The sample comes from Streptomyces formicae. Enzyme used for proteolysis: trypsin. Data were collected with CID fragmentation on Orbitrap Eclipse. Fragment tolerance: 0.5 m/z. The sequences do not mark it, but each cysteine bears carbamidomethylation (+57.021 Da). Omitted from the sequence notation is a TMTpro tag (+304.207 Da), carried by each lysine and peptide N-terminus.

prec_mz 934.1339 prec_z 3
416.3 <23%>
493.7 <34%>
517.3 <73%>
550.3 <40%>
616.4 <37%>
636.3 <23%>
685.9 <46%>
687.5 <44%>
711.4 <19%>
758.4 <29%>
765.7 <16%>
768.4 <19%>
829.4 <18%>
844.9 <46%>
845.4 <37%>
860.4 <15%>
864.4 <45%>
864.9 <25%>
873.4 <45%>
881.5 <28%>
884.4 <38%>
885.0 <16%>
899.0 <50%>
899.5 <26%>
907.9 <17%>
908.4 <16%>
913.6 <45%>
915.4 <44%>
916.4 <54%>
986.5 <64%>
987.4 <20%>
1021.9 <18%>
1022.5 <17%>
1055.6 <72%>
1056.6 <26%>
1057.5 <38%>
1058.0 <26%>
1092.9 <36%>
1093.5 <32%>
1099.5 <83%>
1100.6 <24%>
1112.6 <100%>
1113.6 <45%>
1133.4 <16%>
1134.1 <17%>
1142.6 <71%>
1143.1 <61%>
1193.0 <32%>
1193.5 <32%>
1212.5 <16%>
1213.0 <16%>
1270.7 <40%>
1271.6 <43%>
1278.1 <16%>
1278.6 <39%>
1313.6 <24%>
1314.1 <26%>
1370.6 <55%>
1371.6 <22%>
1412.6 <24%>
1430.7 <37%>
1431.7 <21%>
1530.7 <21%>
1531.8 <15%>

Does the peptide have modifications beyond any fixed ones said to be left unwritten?
No, there is none to report.

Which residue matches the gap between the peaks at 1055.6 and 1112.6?
Taking the difference yields 57.0, in agreement with glycine (G), residue mass 57.0.

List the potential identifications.
#1 DGAYGFAIGDVCGTGPEAAAVTGLAR (99%)

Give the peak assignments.
416.3 -> y4, 517.3 -> y5, 616.4 -> y6, 687.5 -> y7, 758.4 -> y8, 829.4 -> y9, 1055.6 -> y11, 1112.6 -> y12, 1270.7 -> y14, 1430.7 -> y15, 907.9 -> y19++, 711.4 -> b4, 768.4 -> b5, 915.4 -> b6, 1099.5 -> b8, 1271.6 -> b10, 1370.6 -> b11, 1530.7 -> b12, 844.9 -> b14++, 873.4 -> b15++, 1021.9 -> b18++, 1057.5 -> b19++, 1092.9 -> b20++, 1142.6 -> b21++, 1193.0 -> b22++, 1278.6 -> b24++, 1314.1 -> b25++, 1412.6 -> y15-H2O, 864.4 -> b15-H2O++, 1133.4 -> b21-H2O++, 1212.5 -> b23-H2O++, 636.3 -> y14++ or b10++, 765.7 -> y16++ or b12++, 986.5 -> b7 or b17++, 1056.6 -> y11 M+1, 1100.6 -> b8 M+1, 1113.6 -> y12 M+1, 1371.6 -> b11 M+1, 1431.7 -> y15 M+1, 1531.8 -> b12 M+1

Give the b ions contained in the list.
b4, b5, b6, b8, b10, b11, b12, b14, b15, b18, b19, b20, b21, b22, b24 and b25.

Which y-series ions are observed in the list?
y4, y5, y6, y7, y8, y9, y11, y12, y14, y15 and y19.

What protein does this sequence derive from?
SpoIIE family protein phosphatase (J4032_08900, A0ABY3WGE1), residues 688 to 713; number of other genes with the same peptide: 1.